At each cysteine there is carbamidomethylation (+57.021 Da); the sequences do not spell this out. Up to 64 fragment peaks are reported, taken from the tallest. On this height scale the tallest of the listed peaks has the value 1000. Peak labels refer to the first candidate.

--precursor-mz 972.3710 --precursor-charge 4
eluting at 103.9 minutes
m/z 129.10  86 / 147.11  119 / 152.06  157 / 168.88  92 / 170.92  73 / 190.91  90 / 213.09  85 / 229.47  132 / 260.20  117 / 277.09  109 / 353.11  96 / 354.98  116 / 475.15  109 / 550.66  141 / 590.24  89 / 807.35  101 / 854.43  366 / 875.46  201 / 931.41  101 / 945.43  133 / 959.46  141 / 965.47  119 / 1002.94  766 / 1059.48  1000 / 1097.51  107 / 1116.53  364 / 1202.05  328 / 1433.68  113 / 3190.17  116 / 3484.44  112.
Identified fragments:
147.11  y1
260.20  y2
945.43  y16(2+)
1002.94  y17(2+)
1059.48  y18(2+)
1202.05  y21(2+)
277.09  b2
129.10  y1-H2O
213.09  b2-CH4SO
475.15  b4-H3PO4
Peptide: M[Oxidation]ES[Phospho]EGGADDS[Phospho]AEEGDLLDDDDNEDRGDDQLELIK 0.60
Precursor neutral mass: 3885.455 Da

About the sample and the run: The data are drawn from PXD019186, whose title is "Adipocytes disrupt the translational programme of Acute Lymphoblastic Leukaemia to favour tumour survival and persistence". Organism: Homo sapiens. Experimental condition: strain: Nalm-6; material: leukaemia cells isolated from co-culture; health: acute lymphoblastic leukaemia; medium: RPMI 1640 with 10% FBS; extract: phosphopeptides (TiO2 enrichment). The digestion used trypsin. For these measurements the instrument was Q Exactive.